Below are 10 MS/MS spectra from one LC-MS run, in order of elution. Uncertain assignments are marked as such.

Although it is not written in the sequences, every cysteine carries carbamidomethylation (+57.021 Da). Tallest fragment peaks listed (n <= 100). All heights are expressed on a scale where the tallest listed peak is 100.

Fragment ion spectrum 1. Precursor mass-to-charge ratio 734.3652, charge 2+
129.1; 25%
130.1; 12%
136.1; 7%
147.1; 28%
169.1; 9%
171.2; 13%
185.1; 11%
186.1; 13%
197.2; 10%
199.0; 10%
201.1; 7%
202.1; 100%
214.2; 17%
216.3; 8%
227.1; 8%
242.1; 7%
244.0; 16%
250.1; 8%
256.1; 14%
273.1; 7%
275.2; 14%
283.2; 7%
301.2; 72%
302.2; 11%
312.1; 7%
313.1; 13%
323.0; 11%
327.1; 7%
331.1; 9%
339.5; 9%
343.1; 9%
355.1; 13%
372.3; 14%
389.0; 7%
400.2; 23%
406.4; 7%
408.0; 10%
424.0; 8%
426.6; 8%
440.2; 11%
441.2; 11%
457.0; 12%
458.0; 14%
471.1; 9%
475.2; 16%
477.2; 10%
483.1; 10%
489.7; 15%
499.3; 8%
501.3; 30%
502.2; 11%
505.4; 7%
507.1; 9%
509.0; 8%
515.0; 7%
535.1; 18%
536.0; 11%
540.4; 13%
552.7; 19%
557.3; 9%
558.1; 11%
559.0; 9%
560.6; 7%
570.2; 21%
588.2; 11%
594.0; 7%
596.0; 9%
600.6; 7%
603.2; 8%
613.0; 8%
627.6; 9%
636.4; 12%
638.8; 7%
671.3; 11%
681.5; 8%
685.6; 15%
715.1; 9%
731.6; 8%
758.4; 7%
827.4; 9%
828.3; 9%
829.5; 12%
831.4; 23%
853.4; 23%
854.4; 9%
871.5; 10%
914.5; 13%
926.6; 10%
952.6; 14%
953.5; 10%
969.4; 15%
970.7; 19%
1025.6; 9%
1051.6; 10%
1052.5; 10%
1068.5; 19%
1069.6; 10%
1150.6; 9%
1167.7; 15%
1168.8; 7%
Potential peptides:
* SNVVVAET(+79.97)SPEKK (tentative, 55%)
* SNVVVAETS(+79.97)PEKK (tentative, 45%)
The peaks do not settle the modification site.
Annotated peaks, assuming the first: 147.1 (y1), 275.2 (y2), 501.3 (y4), 588.2 (y5), 969.4 (y8), 1068.5 (y9), 202.1 (b2), 301.2 (b3), 400.2 (b4), 499.3 (b5), 129.1 (y1-H2O), 871.5 (y8-H3PO4), 185.1 (b2-NH3), 283.2 (b3-H2O), 681.5 (b7-H2O), 273.1 (a3), 372.3 (a4), 502.2 (y4 13C)

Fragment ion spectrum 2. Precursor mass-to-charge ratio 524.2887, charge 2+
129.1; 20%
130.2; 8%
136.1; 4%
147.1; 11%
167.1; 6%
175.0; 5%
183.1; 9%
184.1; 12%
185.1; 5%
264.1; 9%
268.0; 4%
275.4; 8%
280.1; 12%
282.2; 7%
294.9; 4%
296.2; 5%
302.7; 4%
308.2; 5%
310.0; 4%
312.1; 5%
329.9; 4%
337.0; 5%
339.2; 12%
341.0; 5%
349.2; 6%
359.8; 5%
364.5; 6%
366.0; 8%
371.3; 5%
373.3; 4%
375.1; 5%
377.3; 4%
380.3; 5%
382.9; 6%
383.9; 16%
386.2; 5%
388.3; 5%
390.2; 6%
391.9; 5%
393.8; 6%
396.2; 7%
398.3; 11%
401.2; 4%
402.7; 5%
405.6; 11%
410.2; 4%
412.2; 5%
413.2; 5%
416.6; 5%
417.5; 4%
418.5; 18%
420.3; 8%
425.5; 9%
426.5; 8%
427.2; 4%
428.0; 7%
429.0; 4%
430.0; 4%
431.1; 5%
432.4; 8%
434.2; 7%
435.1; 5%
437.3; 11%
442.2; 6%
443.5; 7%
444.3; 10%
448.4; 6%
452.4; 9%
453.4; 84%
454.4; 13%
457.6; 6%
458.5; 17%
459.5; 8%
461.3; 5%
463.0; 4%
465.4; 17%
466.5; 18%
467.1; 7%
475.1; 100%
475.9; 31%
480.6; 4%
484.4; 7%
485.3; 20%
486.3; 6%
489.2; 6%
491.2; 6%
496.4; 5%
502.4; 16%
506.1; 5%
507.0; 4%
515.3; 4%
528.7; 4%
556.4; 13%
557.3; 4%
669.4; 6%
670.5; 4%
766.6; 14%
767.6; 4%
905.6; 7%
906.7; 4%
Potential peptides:
* NS(+79.97)PLAPIKK (confident, 99%)
Annotated peaks: 147.1 (y1), 275.4 (y2), 388.3 (y3), 485.3 (y4), 556.4 (y5), 669.4 (y6), 766.6 (y7), 383.9 (y7 2+), 282.2 (b2), 129.1 (y1-H2O), 371.3 (y3-NH3), 418.5 (y8-H3PO4 2+), 184.1 (b2-H3PO4), 264.1 (b2-H2O), 465.4 (b5-H3PO4), 475.1 (prec-H3PO4 2+), 486.3 (y4 13C), 557.3 (y5 13C), 767.6 (y7 13C)

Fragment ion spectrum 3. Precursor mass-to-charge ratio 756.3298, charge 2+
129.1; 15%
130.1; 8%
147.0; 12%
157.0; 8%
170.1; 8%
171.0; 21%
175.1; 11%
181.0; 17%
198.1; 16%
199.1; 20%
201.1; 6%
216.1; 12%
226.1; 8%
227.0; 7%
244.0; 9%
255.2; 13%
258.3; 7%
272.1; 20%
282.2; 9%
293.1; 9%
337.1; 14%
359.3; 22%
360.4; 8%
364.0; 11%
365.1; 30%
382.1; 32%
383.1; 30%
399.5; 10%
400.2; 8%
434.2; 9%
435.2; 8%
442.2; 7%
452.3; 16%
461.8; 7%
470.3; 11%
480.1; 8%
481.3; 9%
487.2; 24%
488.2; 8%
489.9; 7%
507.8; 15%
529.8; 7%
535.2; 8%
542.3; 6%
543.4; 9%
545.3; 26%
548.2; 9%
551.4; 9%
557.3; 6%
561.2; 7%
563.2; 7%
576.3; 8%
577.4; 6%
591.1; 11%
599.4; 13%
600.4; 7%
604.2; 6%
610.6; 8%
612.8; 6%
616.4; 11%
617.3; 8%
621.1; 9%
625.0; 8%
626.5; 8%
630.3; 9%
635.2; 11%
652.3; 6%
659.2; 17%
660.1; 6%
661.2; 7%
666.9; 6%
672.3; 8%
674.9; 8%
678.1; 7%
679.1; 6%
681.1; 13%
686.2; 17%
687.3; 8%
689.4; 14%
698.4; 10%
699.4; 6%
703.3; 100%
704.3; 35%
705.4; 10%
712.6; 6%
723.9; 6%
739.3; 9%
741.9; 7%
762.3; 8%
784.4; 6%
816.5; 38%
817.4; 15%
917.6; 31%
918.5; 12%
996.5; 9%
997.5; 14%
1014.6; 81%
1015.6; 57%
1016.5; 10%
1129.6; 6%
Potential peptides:
* QSS(+79.97)DPTISEQSPR (fairly confident, 90%)
* QS(+79.97)SDPTISEQSPR (doubtful, 5%)
The peaks do not settle the modification site.
Annotated peaks, assuming the first: 175.1 (y1), 272.1 (y2), 359.3 (y3), 487.2 (y4), 616.4 (y5), 703.3 (y6), 816.5 (y7), 917.6 (y8), 1014.6 (y9), 507.8 (y9 2+), 1129.6 (y10), 216.1 (b2), 157.0 (y1-H2O), 255.2 (y2-NH3), 599.4 (y5-NH3), 198.1 (b2-H2O), 199.1 (b2-NH3), 365.1 (b3-H2O), 400.2 (b4-H3PO4), 480.1 (b4-H2O), 481.3 (b4-NH3), 470.3 (y4-NH3 or a4), 997.5 (y9-NH3 or a9), 360.4 (y3 13C), 488.2 (y4 13C), 704.3 (y6 13C), 817.4 (y7 13C), 918.5 (y8 13C), 1015.6 (y9 13C)

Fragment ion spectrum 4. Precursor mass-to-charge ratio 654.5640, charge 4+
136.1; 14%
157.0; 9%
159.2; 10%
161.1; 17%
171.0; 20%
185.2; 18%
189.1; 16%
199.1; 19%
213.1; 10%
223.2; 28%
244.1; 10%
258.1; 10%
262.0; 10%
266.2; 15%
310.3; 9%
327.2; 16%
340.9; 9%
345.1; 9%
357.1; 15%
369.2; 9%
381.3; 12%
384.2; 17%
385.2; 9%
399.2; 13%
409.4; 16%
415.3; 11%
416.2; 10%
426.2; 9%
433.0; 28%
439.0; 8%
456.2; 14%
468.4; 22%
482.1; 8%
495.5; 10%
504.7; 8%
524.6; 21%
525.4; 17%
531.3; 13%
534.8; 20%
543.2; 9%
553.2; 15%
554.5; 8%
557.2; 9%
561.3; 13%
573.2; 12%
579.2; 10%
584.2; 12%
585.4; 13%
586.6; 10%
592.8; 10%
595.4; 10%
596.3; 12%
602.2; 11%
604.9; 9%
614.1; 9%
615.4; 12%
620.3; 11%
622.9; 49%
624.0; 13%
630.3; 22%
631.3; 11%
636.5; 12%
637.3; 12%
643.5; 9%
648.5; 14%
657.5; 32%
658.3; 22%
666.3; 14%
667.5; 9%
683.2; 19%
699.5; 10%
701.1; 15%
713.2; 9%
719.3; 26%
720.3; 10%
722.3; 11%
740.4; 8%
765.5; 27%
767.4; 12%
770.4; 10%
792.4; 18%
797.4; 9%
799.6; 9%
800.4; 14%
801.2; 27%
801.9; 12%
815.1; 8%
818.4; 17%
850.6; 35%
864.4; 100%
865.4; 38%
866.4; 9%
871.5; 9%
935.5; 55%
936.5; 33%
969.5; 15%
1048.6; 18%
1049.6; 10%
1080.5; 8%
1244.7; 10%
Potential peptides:
* TSSSAEGVVVASES(+79.97)PVIAPHGSSHSR (tentative, 55%)
* TSSSAEGVVVAS(+79.97)ESPVIAPHGSSHSR (tentative, 40%)
The peaks do not settle the modification site.
Annotated peaks, assuming the first: 399.2 (y3), 573.2 (y5), 630.3 (y6), 767.4 (y7), 864.4 (y8), 935.5 (y9), 1048.6 (y10), 1244.7 (y12), 622.9 (y12 2+), 189.1 (b2), 620.3 (b7), 719.3 (b8), 818.4 (b9), 657.5 (y13-H3PO4 2+), 850.6 (y17-H3PO4 2+), 171.0 (b2-H2O), 258.1 (b3-H2O), 602.2 (b7-H2O), 637.3 (b14-H3PO4 2+), 161.1 (a2), 244.1 (y2-H2O or y4 2+), 631.3 (y6 13C), 720.3 (b8 13C), 865.4 (y8 13C), 936.5 (y9 13C), 1049.6 (y10 13C)

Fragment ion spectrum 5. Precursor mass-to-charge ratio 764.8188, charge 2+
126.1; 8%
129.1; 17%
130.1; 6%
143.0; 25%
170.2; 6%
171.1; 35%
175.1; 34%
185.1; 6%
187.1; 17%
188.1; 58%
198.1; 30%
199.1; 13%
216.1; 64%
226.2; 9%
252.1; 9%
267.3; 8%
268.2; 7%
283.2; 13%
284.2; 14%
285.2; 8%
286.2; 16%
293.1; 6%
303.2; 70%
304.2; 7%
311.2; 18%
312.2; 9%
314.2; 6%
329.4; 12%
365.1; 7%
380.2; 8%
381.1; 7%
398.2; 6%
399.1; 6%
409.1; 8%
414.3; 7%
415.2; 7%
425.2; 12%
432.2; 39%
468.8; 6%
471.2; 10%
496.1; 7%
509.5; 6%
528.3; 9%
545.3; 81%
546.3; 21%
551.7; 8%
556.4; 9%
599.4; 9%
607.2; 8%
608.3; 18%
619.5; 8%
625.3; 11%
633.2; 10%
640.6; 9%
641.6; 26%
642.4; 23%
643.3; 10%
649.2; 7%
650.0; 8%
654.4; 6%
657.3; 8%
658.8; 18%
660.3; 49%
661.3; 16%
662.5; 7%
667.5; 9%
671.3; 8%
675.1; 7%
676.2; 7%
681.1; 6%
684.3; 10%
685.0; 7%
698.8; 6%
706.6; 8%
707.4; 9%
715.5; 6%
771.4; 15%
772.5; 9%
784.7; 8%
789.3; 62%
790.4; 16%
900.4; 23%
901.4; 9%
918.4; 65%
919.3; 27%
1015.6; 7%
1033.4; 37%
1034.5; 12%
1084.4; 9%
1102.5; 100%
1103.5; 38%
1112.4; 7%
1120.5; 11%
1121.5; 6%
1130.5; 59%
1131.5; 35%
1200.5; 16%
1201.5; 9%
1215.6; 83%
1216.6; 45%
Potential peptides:
* NTLS(+79.97)DEEDLEQR (confident, 99%)
Annotated peaks: 175.1 (y1), 303.2 (y2), 432.2 (y3), 545.3 (y4), 660.3 (y5), 789.3 (y6), 918.4 (y7), 1033.4 (y8), 1200.5 (y9), 657.3 (y10 2+), 216.1 (b2), 496.1 (b4), 286.2 (y2-NH3), 414.3 (y3-H2O), 415.2 (y3-NH3), 528.3 (y4-NH3), 900.4 (y7-H2O), 1015.6 (y8-H2O), 1102.5 (y9-H3PO4), 551.7 (y9-H3PO4 2+), 1215.6 (y10-H3PO4), 608.3 (y10-H3PO4 2+), 658.8 (y11-H3PO4 2+), 198.1 (b2-H2O), 311.2 (b3-H2O), 398.2 (b4-H3PO4), 188.1 (a2), 771.4 (b7-H3PO4 or y6-H2O), 546.3 (y4 13C), 661.3 (y5 13C), 790.4 (y6 13C), 919.3 (y7 13C), 1034.5 (y8 13C), 1103.5 (y9-H3PO4 13C), 1201.5 (y9 13C), 1216.6 (y10-H3PO4 13C)

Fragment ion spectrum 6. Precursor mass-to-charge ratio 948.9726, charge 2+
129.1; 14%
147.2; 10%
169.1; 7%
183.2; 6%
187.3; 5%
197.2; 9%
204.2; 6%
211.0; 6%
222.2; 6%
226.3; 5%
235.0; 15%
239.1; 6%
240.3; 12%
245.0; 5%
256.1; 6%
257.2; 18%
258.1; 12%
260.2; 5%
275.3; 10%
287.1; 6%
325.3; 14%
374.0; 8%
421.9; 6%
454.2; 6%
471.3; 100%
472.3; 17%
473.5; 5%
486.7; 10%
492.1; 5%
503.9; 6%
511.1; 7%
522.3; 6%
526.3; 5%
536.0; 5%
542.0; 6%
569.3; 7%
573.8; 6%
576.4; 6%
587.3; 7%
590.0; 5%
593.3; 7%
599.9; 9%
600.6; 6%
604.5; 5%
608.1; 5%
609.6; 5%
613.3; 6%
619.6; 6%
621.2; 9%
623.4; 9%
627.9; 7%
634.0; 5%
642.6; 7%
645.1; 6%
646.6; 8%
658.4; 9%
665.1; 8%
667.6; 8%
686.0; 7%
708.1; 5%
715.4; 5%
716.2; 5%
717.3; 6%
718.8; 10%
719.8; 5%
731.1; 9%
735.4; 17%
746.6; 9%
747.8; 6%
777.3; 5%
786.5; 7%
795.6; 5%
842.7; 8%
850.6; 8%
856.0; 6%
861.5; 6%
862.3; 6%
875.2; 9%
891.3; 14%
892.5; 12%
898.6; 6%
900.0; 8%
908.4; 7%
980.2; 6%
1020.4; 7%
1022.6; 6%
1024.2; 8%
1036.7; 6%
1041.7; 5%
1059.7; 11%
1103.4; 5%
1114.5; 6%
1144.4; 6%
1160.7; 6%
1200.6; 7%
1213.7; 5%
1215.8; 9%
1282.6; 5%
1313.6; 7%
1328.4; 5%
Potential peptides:
* SAEPHVNSS(+79.97)PNLIPVQK (leaning, 65%)
* SAEPHVNS(+79.97)SPNLIPVQK (doubtful, 35%)
The peaks do not settle the modification site.
Annotated peaks, assuming the first: 147.2 (y1), 275.3 (y2), 471.3 (y4), 522.3 (b5), 621.2 (b6), 735.4 (b7), 1200.6 (b11), 1313.6 (b12), 129.1 (y1-H2O), 257.2 (y2-H2O), 717.3 (b7-H2O), 891.3 (b9-H3PO4), 1215.8 (b12-H3PO4), 665.1 (b13-H3PO4 2+), 260.2 (a3), 593.3 (a6), 472.3 (y4 13C)

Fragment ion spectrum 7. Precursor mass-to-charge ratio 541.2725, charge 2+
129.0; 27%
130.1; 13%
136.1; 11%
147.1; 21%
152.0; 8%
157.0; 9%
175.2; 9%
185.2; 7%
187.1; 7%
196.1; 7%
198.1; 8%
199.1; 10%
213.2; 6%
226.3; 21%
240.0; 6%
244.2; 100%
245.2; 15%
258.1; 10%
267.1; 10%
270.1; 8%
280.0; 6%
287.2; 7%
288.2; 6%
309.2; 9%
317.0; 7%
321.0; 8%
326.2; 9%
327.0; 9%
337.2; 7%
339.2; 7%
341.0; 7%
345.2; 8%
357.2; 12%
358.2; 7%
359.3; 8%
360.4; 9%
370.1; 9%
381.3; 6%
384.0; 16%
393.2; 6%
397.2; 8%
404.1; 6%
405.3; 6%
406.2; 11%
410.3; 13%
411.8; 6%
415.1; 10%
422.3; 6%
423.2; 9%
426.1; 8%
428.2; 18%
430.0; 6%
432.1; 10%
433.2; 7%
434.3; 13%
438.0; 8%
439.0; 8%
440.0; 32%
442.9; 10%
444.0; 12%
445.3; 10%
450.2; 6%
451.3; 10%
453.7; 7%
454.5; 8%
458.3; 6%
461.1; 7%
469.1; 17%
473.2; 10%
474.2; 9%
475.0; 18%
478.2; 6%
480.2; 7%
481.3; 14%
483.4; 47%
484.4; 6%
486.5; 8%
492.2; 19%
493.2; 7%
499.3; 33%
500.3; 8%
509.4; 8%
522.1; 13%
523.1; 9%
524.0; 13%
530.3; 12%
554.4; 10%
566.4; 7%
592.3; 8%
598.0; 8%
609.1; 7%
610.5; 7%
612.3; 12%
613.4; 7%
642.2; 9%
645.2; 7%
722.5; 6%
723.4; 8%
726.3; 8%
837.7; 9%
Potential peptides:
* SST(+79.97)NLAALPK (tentative, 55%)
* SS(+79.97)TNLAALPK (doubtful, 25%)
* S(+79.97)STNLAALPK (doubtful, 15%)
The peaks do not settle the modification site.
Annotated peaks, assuming the first: 147.1 (y1), 244.2 (y2), 357.2 (y3), 428.2 (y4), 499.3 (y5), 612.3 (y6), 175.2 (b2), 129.0 (y1-H2O), 339.2 (y3-H2O), 410.3 (y4-H2O), 157.0 (b2-H2O), 258.1 (b3-H3PO4), 492.2 (prec-H3PO4 2+), 500.3 (y5 13C)

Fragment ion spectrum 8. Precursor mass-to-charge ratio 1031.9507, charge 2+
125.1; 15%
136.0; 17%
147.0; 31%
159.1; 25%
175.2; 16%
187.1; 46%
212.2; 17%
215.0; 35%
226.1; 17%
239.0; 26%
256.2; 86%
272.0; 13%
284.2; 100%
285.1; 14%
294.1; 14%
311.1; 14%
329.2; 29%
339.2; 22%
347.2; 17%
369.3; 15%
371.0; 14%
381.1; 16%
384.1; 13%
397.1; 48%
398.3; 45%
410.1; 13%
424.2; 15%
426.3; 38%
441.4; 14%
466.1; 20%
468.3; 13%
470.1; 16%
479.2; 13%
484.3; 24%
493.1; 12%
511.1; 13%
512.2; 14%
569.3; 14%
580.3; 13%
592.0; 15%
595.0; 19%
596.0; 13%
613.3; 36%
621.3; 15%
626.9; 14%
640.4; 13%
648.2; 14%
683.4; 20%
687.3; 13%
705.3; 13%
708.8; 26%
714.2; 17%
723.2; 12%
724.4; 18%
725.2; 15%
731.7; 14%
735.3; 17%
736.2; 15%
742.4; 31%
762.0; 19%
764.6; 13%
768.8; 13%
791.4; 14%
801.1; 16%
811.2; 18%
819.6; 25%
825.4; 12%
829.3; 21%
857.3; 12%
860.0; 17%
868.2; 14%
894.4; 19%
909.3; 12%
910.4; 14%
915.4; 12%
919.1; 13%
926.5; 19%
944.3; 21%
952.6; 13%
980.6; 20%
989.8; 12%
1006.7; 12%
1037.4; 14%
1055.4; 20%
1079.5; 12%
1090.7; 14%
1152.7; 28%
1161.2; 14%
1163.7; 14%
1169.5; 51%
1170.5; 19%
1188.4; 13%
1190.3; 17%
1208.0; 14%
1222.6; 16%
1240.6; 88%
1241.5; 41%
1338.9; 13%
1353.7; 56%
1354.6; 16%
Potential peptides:
* DVNPWLANES(+79.97)DEEHTVK (confident, 99%)
Annotated peaks: 147.0 (y1), 347.2 (y3), 484.3 (y4), 613.3 (y5), 742.4 (y6), 857.3 (y7), 215.0 (b2), 426.3 (b4), 910.4 (b8), 724.4 (y6-H2O), 926.5 (y8-H3PO4), 1055.4 (y9-H3PO4), 1169.5 (y10-H3PO4), 1240.6 (y11-H3PO4), 1353.7 (y12-H3PO4), 311.1 (b3-H2O), 1188.4 (b10-H2O), 187.1 (a2), 329.2 (b3 or y3-H2O), 159.1 (imm. W), 1170.5 (y10-H3PO4 13C), 1241.5 (y11-H3PO4 13C), 1354.6 (y12-H3PO4 13C)

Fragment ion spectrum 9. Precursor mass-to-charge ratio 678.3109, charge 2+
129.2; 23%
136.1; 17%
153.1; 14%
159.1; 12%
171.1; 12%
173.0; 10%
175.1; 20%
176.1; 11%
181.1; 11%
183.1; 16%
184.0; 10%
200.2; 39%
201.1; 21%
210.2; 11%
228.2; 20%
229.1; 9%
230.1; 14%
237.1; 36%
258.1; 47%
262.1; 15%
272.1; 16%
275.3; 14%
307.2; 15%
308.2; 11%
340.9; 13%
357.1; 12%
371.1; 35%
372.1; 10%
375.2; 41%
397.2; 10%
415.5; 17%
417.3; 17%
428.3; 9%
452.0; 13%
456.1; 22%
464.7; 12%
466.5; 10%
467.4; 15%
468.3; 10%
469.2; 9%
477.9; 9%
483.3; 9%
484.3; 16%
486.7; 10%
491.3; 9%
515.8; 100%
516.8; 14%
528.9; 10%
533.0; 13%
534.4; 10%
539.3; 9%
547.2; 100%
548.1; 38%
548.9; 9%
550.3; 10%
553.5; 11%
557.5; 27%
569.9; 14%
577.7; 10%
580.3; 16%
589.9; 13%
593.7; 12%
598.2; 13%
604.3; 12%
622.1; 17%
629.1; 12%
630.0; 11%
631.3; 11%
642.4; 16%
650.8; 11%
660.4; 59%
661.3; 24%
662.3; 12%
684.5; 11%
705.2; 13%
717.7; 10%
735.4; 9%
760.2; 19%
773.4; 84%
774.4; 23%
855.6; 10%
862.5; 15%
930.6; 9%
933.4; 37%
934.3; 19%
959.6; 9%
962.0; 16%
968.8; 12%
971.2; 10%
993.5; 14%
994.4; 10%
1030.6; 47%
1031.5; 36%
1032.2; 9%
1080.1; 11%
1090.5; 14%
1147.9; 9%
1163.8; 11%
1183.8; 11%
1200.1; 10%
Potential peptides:
* GST(+79.97)PCLIGDSIR (leaning, 80%)
* GS(+79.97)TPCLIGDSIR (doubtful, 15%)
The peaks do not settle the modification site.
Annotated peaks, assuming the first: 175.1 (y1), 375.2 (y3), 547.2 (y5), 660.4 (y6), 773.4 (y7), 933.4 (y8), 467.4 (y8 2+), 1030.6 (y9), 515.8 (y9 2+), 228.2 (b3-H3PO4), 598.2 (b6-H3PO4), 548.1 (y5 13C), 661.3 (y6 13C), 774.4 (y7 13C), 934.3 (y8 13C), 1031.5 (y9 13C)

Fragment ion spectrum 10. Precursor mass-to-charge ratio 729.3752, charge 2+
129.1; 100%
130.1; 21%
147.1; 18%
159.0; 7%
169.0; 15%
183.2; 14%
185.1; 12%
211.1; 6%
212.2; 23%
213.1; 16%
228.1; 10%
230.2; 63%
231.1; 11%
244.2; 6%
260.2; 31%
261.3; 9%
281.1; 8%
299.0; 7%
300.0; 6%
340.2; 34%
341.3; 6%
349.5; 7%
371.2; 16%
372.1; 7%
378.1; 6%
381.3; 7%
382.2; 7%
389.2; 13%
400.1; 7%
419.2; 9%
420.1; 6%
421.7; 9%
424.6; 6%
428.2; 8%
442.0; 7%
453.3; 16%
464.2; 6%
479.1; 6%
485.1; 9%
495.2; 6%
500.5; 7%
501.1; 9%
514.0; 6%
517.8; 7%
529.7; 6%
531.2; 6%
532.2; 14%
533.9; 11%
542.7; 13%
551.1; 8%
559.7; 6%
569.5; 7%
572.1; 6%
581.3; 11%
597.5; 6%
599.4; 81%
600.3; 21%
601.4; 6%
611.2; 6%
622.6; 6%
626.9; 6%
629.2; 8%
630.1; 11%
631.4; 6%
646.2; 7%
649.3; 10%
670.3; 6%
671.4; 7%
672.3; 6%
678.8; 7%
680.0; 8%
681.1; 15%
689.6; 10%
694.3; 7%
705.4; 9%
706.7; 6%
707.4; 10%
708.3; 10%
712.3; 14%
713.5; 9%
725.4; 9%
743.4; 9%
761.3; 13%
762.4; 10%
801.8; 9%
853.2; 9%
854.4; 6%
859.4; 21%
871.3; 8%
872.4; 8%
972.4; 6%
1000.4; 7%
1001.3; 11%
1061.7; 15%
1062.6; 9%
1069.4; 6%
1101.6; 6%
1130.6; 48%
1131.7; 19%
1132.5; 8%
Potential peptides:
* TKS(+79.97)SDFLPIELK (fairly confident, 90%)
* TKSS(+79.97)DFLPIELK (doubtful, 10%)
The peaks do not settle the modification site.
Annotated peaks, assuming the first: 147.1 (y1), 260.2 (y2), 389.2 (y3), 599.4 (y5), 712.3 (y6), 1061.7 (y9), 230.2 (b2), 859.4 (b7), 1069.4 (b9), 129.1 (y1-H2O), 1130.6 (y10-H3PO4), 212.2 (b2-H2O), 299.0 (b3-H3PO4), 761.3 (b7-H3PO4), 581.3 (b5-H2O or y5-H2O), 600.3 (y5 13C), 1062.6 (y9 13C), 1131.7 (y10-H3PO4 13C)

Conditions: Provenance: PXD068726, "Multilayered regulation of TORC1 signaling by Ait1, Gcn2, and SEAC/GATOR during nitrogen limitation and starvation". Organism(s): Saccharomyces cerevisiae. The study examines how the TORC1 regulators Ait1, Gcn2 and SEAC/GATOR tune TORC1 signalling in budding yeast as cells shift from glutamine to proline medium and then to complete nitrogen starvation. Phosphoproteomics, with total protein measured from the enrichment flow-through, is compared across mutant strains and nitrogen conditions. Proteins were cut into peptides with trypsin. Recorded on Orbitrap Fusion Lumos. Low-resolution MS/MS; allow 0.5 m/z on fragment masses.